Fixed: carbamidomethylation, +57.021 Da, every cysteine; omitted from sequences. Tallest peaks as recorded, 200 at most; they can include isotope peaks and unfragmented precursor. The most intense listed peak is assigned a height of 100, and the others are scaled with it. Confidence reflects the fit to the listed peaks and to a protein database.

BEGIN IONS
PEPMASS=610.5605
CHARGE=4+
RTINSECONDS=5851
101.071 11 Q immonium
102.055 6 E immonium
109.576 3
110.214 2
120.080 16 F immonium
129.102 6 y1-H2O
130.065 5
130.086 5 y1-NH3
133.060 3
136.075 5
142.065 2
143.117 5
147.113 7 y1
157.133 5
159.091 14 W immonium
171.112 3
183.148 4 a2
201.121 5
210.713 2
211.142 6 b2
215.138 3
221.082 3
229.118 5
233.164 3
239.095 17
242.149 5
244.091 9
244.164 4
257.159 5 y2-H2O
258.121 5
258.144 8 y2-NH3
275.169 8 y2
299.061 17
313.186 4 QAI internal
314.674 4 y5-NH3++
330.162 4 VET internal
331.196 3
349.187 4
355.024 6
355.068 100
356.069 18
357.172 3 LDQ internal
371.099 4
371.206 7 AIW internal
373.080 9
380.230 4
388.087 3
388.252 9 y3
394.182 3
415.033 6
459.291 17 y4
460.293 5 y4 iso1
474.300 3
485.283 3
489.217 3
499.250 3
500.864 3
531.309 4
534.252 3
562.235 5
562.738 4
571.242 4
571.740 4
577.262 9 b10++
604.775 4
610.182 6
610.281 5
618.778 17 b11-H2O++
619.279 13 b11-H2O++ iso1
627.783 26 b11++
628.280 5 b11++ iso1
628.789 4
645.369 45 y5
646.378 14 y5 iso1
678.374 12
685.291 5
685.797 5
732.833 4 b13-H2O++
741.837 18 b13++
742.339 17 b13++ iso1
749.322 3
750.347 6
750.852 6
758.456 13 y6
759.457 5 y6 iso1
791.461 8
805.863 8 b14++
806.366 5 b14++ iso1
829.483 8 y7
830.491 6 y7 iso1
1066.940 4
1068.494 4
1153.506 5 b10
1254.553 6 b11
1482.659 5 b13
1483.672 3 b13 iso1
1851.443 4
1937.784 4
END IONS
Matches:
* LPFDEDHAVETLDQAIWALQK (confidence 0.99)
Modifications: none
Elemental formula: C111H167N27O35
Calculated mass: 2438.2118 Da
Intensity explained: 49%
Bonds covered: 11 of 20
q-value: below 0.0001
Observed mass: 2438.213 Da
Residues whose order the peaks leave open: L1-P2, F3-E10, L12-D13

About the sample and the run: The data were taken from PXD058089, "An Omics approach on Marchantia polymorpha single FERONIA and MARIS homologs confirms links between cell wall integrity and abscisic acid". Sample from Marchantia polymorpha. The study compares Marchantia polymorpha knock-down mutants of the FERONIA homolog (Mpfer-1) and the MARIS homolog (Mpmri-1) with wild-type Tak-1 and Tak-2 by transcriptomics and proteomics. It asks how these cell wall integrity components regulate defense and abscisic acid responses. Recorded for this sample: run type: fraction series; material: thallus with rhizoids; pooled conditions: Tak-1, Tak-2, Mpfer-1, Mpmri-1; extract: strong cation exchange fractionation; fraction: SCX fraction 8. Peptides were produced with trypsin as the protease. Acquisition: HCD on Q Exactive Plus.